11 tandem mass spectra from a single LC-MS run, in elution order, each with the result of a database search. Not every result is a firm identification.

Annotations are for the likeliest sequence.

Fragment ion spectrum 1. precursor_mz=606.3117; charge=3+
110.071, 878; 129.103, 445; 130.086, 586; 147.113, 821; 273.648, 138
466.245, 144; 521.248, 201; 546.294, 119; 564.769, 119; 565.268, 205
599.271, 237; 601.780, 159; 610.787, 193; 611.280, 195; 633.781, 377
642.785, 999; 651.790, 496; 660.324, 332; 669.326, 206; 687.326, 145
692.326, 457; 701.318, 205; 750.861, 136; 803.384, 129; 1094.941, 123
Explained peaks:
- y1 +K, 147.113
- b6, 803.384
- b8^2+ +TH, 521.248
- b9^2+ +S, 564.769
- b11^2+ +SS, 651.790
- b12^2+ +V, 701.318
- b13^2+ +V, 750.861
- y1-H2O, 129.103
- y1-NH3, 130.086
- b10-H2O^2+, 599.271
- b11-H2O^2+, 642.785
- b12-H2O^2+, 692.326
- immonium H, 110.071
Call: EIREM[Oxidation]QTHSSSVVAVK
Estimated confidence: 0.90
Chemical formula: C75H129N23O27S
Theoretical neutral mass: 1815.9149 Da
Cleavage: one end was not made by the enzyme

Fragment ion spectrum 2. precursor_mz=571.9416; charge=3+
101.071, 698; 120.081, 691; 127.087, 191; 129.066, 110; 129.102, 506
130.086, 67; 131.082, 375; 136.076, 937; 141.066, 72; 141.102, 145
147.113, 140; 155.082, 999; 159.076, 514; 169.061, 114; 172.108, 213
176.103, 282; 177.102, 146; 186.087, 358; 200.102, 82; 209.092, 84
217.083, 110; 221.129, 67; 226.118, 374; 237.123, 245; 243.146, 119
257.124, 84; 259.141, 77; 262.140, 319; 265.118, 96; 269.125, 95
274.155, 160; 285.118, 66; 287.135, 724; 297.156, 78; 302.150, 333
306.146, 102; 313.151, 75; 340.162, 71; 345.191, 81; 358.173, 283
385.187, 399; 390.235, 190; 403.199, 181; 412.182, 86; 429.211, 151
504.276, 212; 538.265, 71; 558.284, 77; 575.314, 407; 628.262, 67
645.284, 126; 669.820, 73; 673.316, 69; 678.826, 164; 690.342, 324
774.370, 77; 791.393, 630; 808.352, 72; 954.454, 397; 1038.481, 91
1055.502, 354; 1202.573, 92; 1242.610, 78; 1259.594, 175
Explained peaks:
- y1 +K, 147.113
- y2 +N[Deamidated], 262.140
- y3 +K, 390.235
- y4 +N, 504.276
- y5 +A, 575.314
- y6 +D, 690.342
- y7 +T, 791.393
- y8 +Y, 954.454
- y9 +T, 1055.502
- y10 +F, 1202.573
- y11 +G, 1259.594
- y12^2+ +P, 678.826
- b2 +TG, 159.076
- b3 +Q, 287.135
- b4 +A, 358.173
- y1-H2O, 129.102
- y1-NH3, 130.086
- y5-NH3, 558.284
- y6-NH3, 673.316
- y7-NH3, 774.370
- y9-NH3, 1038.481
- y12-H2O^2+, 669.820
- b2-H2O, 141.066
- b3-H2O, 269.125
- b4-H2O, 340.162
- a2, 131.082
- a3, 259.141
- PG-CO internal, 127.087
- PG internal, 155.082
- QA-CO internal, 172.108
- GQ internal, 186.087
- QA internal, 200.102
- TD internal, 217.083
- APG internal, 226.118
- TY-CO internal, 237.123
- NK internal, 243.146
- GQA internal, 257.124
- TY internal, 265.118
- QAP internal, 297.156
- PGF internal, 302.150
- GFT internal, 306.146
- PGFT internal, 403.199
- DANK internal, 429.211
- immonium Q, 101.071
- immonium F, 120.081
- immonium Y, 136.076
Call: TGQAPGFTYTDANKN[Deamidated]K
Estimated confidence: 0.99
Chemical formula: C74H112N20O27
Theoretical neutral mass: 1712.8006 Da

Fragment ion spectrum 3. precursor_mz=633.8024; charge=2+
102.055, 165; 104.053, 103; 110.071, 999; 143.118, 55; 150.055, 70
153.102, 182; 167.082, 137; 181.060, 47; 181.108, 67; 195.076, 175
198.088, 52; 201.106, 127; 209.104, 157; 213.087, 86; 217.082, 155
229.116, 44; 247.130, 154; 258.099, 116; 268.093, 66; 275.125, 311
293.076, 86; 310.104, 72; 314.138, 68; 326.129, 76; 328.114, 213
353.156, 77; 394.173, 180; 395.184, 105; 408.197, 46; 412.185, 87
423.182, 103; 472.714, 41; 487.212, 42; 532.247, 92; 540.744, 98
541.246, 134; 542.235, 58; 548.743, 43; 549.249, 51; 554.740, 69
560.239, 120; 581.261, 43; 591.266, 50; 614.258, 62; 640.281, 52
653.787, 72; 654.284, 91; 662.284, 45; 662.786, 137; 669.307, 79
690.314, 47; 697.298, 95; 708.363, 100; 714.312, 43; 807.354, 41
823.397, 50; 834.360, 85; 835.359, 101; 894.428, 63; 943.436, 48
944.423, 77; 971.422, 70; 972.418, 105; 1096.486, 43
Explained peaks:
- y6, 708.363
- y7 +D, 823.397
- y8 +A, 894.428
- y10 +SD, 1096.486
- y10^2+, 548.743
- b2-H2O, 153.102
- a2, 143.118
- y10^2+ iso1, 549.249
Call: VASDADGVVYDR
Estimated confidence: 0.75
Runners-up: something unlisted - 0.25

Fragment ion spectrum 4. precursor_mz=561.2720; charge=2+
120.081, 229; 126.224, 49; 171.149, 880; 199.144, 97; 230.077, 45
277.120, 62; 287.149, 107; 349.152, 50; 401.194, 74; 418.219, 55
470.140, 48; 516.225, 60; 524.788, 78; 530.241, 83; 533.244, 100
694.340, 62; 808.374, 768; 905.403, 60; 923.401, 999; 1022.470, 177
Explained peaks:
- y6, 694.340
- y7 +N, 808.374
- y8 +D, 923.401
- y9 +V, 1022.470
- b2 +VV, 199.144
- y8-H2O, 905.403
- a2, 171.149
- DN internal, 230.077
Call: VVDNVRTMGM
Estimated confidence: 0.70
Runners-up: something unlisted - 0.30

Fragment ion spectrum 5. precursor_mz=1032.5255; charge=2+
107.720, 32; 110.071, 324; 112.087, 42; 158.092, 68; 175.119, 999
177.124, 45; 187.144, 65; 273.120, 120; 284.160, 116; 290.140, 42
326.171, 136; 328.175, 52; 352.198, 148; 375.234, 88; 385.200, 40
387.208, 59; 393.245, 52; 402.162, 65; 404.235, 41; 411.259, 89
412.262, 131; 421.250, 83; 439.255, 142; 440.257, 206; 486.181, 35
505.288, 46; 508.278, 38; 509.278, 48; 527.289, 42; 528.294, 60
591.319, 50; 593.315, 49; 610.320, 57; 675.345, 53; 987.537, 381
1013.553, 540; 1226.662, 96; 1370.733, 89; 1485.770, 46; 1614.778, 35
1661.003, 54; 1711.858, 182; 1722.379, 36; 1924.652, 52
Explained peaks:
- y1 +R, 175.119
- y3 +TV, 375.234
- y6 +QGD, 675.345
- y11, 1226.662
- y13 +GS, 1370.733
- y14 +D, 1485.770
- y15 +E, 1614.778
- y16 +P, 1711.858
- b3 +TLH, 352.198
- y1-NH3, 158.092
- a2, 187.144
- QGDT internal, 402.162
- SPII internal, 411.259
- PEDGS internal, 486.181
- immonium H, 110.071
- immonium R-NH3, 112.087
Call: TLHPEDGSPIIVEQGDTVR via the M+1 peak
Estimated confidence: 0.90
Chemical formula: C88H143N25O32
Theoretical neutral mass: 2062.0331 Da

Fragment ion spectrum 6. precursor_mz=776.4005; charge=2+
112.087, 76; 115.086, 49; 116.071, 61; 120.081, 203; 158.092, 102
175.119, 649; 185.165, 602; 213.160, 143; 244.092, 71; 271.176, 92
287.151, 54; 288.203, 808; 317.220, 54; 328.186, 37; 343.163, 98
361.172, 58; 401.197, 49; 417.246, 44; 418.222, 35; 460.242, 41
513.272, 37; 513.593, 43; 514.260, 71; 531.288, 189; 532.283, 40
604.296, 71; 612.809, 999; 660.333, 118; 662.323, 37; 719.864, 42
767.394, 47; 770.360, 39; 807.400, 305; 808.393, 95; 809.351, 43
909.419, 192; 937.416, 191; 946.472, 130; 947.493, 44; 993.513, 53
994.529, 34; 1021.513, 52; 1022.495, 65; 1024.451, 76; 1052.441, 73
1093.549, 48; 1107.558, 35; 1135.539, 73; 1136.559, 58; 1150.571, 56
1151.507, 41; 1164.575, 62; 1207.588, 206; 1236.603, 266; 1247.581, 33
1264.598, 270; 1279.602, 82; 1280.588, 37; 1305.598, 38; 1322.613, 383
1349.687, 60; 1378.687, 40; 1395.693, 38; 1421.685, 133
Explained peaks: -
Call: unidentified

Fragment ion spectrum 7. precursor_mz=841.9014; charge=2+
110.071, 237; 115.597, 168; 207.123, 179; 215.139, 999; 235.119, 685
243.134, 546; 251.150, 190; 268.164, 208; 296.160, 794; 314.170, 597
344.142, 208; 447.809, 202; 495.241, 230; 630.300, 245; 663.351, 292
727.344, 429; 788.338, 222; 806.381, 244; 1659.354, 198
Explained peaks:
- y5, 630.300
- y6 +P, 727.344
- b2 +EL, 243.134
- b3 +A, 314.170
- y6-CH4SO, 663.351
- b3-H2O, 296.160
- a2, 215.139
- PH-CO internal, 207.123
- PH internal, 235.119
- HL internal, 251.150
- IDD internal, 344.142
- PHLM[Oxidation] internal, 495.241
- immonium H, 110.071
Call: ELAAIDDVEPHLM[Oxidation]VD
Estimated confidence: 0.80
Runners-up: something unlisted - 0.20

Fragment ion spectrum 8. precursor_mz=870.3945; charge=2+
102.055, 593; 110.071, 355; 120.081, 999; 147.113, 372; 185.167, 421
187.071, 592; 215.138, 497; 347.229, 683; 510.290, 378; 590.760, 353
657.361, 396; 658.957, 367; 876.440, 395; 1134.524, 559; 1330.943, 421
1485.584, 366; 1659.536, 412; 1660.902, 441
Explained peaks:
- y1 +K, 147.113
- y3 +TV, 347.229
- y4 +Y, 510.290
- y5 +F, 657.361
- y10, 1134.524
- immonium E, 102.055
- immonium F, 120.081
Call: AGEGSGFGTMGMFYTVK
Estimated confidence: 0.90
Chemical formula: C77H114N18O24S2
Theoretical neutral mass: 1738.7695 Da

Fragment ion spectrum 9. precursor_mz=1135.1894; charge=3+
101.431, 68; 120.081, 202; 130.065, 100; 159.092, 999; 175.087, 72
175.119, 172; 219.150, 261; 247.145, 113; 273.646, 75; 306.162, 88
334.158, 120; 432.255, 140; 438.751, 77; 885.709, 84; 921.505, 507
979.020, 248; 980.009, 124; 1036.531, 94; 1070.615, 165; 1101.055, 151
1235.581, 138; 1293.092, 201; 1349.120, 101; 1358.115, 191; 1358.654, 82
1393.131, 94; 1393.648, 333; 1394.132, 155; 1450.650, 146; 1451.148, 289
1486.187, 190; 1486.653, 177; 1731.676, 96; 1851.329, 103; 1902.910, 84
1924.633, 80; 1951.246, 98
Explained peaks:
- y1 +R, 175.119
- y4 +SVA, 432.255
- y10, 1070.615
- y18^2+, 921.505
- y19^2+ +D, 979.020
- y20^2+ +D, 1036.531
- y21^2+ +E, 1101.055
- y24^2+ +D[Dehydrated]GD, 1235.581
- y25^2+ +D, 1293.092
- y27^2+ +AE, 1393.131
- y28^2+ +D, 1450.650
- y29^2+ +A, 1486.187
- b2 +VF, 247.145
- b28^2+, 1486.653
- y26-NH3^2+, 1349.120
- a2, 219.150
- immonium F, 120.081
- immonium W, 159.092
- y28^2+ iso1, 1451.148
Call: VFWADAEDD[Dehydrated]GDEDDSSAAGIERPLVVTESVAR
Estimated confidence: 0.20
Runners-up: VFWADAEDDGD[Dehydrated]EDDSSAAGIERPLVVTESVAR - 0.20; something unlisted - 0.60
The fragments leave the site open.

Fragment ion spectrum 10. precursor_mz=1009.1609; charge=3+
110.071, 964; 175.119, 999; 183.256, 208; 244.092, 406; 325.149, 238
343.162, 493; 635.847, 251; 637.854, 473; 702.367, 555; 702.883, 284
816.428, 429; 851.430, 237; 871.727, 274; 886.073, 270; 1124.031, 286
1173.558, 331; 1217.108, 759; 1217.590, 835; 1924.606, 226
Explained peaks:
- y1 +R, 175.119
- y11^2+, 637.854
- y12^2+ +E, 702.367
- y14^2+ +LD, 816.428
- y20^2+, 1124.031
- y21^2+ +V, 1173.558
- y22^2+ +S, 1217.108
- b2 +QD, 244.092
- b3 +V, 343.162
- b3-H2O, 325.149
- immonium H, 110.071
Call: QDVLHSVQGEADDLDEARELTLSTIDR
Estimated confidence: 0.90
Chemical formula: C125H205N37O50
Theoretical neutral mass: 3024.4636 Da
Cleavage: one end was not made by the enzyme

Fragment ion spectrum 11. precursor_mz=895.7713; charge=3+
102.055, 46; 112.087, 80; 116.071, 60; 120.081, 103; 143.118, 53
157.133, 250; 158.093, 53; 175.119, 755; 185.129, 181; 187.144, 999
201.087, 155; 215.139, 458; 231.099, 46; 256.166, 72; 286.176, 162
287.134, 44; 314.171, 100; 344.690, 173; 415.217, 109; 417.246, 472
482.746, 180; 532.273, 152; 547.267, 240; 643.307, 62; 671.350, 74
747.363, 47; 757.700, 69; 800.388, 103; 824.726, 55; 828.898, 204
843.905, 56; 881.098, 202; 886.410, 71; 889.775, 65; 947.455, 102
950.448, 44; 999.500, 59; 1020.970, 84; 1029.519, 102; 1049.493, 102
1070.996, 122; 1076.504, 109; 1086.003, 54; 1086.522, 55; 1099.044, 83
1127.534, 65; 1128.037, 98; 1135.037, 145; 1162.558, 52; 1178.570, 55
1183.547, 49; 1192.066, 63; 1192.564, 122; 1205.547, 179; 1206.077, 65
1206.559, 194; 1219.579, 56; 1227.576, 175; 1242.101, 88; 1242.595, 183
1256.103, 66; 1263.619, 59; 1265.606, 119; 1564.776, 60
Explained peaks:
- y1 +R, 175.119
- y3 +LE, 417.246
- y4 +D, 532.273
- y5^2+ +R, 344.690
- y7^2+ +FE, 482.746
- y8^2+ +E, 547.267
- y12^2+, 747.363
- y13^2+ +Y, 828.898
- y14^2+ +D, 886.410
- b2 +AL, 185.129
- b3 +T, 286.176
- b4 +E, 415.217
- b9, 1029.519
- b11 +YA, 1263.619
- b19^2+, 1135.037
- b21^2+ +LE, 1256.103
- y1-NH3, 158.093
- y2-NH3, 287.134
- y5-NH3, 671.350
- y6-NH3, 800.388
- y7-NH3, 947.455
- y8-NH3, 1076.504
- y9-NH3, 1205.547
- y17-NH3^2+, 1070.996
- y18-NH3^2+, 1127.534
- y19-NH3^2+, 1192.066
- a2, 157.133
- prec-H2O^3+, 889.775
- LT-CO internal, 187.144
- LT internal, 215.139
- TE internal, 231.099
- immonium E, 102.055
- immonium R-NH3, 112.087
- immonium F, 120.081
- y18-NH3^2+ iso1, 1128.037
- y19-NH3^2+ iso1, 1192.564
- y9-NH3 iso1, 1206.559
Call: ALTELTERDYATVEEFERDLER
Estimated confidence: 0.75
Runners-up: something unlisted - 0.25

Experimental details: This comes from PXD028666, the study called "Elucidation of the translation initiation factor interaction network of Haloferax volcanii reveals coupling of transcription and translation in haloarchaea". This one is from Haloferax volcanii. Sample details: material: cytoplasmic extract, nickel affinity eluate; extract: His6-tag co-affinity isolation, tryptic digest. Cleaved with trypsin. Instrument: LTQ Orbitrap Velos (fragmentation by HCD).